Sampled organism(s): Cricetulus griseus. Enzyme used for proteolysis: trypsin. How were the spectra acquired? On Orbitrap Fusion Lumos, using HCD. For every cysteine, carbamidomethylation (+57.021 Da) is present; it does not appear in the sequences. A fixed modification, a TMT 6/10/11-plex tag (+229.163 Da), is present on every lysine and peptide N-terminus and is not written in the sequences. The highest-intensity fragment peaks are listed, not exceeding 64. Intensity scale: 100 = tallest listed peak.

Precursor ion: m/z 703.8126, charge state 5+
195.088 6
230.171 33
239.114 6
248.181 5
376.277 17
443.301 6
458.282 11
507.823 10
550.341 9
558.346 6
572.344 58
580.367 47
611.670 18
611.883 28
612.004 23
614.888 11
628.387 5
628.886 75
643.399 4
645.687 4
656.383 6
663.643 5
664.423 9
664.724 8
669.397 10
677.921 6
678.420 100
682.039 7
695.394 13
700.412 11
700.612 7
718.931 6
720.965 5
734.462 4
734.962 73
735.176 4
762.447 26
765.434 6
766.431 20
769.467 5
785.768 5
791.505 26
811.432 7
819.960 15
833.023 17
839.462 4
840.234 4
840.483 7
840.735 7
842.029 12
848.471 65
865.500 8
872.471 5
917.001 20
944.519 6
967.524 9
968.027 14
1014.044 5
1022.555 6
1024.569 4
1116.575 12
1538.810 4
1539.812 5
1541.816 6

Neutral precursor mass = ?
3514.027 Da, from (m/z − 1.00728) × 5.

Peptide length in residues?
A total of 24 residues.

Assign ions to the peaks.
376.277: y1+, 580.367: y3+, 695.394: y4+, 766.431: y5+, 865.500: y6+, 611.883: y7++, 669.397: y8++, 718.931: y9++, 762.447: y10++, 819.960: y11++, 848.471: y12++, 917.001: y13++, 611.670: y13+++, 967.524: y14++, 443.301: b4++, 507.823: b5++, 572.344: b6++, 628.886: b7++, 678.420: b8++, 734.962: b9++, 791.505: b10++, 842.029: b11++, 664.724: b14+++, 839.462: y12-H2O++, 833.023: b11-H2O++, 700.412: precursor-NH3^5, 195.088: int. HG, 239.114: int. TH, 643.399: int. DKVA, 230.171: intact tag, 612.004: y13+++ 13C, 700.612: precursor-NH3^5 13C, 968.027: y14++ 13C

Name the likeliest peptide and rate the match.
1. GLQKEEIVLLTHGDSVDKVADGFK, probability 99%

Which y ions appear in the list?
y1, y3, y4, y5, y6, y7, y8, y9, y10, y11, y12, y13 and y14.

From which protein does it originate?
GMP synthase (glutamine-hydrolyzing) (I79_004230, G3H229), residues 142 to 165 (not unique: other genes encoding it, 2).